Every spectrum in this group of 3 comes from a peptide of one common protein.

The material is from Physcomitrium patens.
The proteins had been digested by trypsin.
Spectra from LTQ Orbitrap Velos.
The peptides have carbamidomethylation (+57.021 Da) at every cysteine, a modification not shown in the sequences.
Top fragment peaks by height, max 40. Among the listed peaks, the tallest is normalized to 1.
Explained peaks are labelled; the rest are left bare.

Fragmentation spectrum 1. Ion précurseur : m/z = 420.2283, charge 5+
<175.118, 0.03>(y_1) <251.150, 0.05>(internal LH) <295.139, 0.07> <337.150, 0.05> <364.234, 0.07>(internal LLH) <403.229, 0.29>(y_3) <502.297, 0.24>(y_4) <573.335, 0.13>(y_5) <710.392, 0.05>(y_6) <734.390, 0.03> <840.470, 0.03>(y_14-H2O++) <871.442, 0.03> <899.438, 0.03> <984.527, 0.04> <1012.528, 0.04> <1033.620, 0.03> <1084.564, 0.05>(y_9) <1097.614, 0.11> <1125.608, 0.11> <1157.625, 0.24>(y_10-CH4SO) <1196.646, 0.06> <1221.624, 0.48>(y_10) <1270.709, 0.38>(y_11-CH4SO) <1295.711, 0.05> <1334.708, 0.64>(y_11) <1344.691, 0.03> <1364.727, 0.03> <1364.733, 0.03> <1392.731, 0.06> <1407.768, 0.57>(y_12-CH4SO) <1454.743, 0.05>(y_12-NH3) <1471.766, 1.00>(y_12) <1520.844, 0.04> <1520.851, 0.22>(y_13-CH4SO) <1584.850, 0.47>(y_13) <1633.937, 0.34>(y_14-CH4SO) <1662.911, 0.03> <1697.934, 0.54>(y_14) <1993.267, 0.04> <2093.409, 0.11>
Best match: DNGLLLHIHRAM[+15.9949]HAVLDR
Conf.: almost certain

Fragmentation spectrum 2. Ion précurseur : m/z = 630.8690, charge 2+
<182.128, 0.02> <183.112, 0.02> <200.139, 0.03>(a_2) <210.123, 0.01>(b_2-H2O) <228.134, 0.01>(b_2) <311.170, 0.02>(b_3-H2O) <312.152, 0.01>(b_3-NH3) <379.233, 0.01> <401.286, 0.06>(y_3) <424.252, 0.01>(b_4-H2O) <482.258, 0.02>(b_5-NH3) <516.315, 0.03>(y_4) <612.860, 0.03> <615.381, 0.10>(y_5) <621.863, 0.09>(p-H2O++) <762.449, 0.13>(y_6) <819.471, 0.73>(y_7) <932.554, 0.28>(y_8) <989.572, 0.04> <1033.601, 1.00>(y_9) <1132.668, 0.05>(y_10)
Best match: QVTLGFVDLLR
Conf.: almost certain

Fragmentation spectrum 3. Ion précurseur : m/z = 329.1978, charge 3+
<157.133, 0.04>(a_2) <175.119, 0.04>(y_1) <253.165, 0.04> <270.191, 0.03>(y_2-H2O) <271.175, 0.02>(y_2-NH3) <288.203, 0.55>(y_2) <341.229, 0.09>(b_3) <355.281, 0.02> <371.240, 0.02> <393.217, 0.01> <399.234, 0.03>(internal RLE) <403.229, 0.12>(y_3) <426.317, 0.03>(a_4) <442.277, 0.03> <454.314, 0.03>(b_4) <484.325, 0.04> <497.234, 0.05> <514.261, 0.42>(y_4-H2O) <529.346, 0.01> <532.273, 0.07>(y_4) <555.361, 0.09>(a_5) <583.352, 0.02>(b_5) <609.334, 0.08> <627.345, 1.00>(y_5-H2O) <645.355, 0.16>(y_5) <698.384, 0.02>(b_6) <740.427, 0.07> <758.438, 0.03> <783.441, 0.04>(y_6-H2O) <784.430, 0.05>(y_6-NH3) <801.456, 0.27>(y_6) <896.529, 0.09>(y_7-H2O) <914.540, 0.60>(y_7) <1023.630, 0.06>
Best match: ALRLEDLR
Conf.: almost certain

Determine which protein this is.
Ribulose bisphosphate carboxylase large chain (rbcL, P34915).

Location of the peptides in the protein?
ALRLEDLR (132-139), DNGLLLHIHRAMHAVLDR (286-303), QVTLGFVDLLR (340-350).

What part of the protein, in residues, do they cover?
Of 475 residues, they cover 37 (8%).